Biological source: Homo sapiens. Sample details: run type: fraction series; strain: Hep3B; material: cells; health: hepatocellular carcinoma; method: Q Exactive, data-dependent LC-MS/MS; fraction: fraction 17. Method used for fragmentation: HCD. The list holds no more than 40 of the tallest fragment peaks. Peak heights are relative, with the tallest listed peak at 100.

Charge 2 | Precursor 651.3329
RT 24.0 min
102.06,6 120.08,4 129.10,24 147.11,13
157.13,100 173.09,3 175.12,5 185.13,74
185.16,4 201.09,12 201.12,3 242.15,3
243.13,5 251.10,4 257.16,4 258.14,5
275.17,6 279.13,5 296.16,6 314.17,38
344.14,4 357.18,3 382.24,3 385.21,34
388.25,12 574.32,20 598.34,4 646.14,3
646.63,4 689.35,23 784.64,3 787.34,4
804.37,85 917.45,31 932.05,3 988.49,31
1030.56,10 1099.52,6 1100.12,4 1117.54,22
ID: AIEALN[Deamidated]DGELQK
How sure: near certain
Lower-ranked matches: none found
PTMs: deamidation on N6 | Elemental formula: C55H92N14O22 | Cleavages seen: 9 of 11 | Precursor neutral mass: 1300.651 Da | Order taken from the database: A1-I2, G8-E9
Labelled peaks: a2 (157.13), y7 (804.37), b2 (185.13), b3 (314.17), b4 (385.21), y8 (917.45), y9 (988.49), y1-H2O (129.10), y6 (689.35), y10 (1117.54), y5 (574.32), y1 (147.11), y3 (388.25), int. EA (201.09), y10-H2O (1099.52), y2 (275.17), imm(E) (102.06), b3-H2O (296.16), int. IE (243.13), y2-NH3 (258.14), y7-NH3 (787.34), int. LN[Deamidated]D (344.14), y2-H2O (257.16), int. EA-CO (173.09), int. LQ (242.15)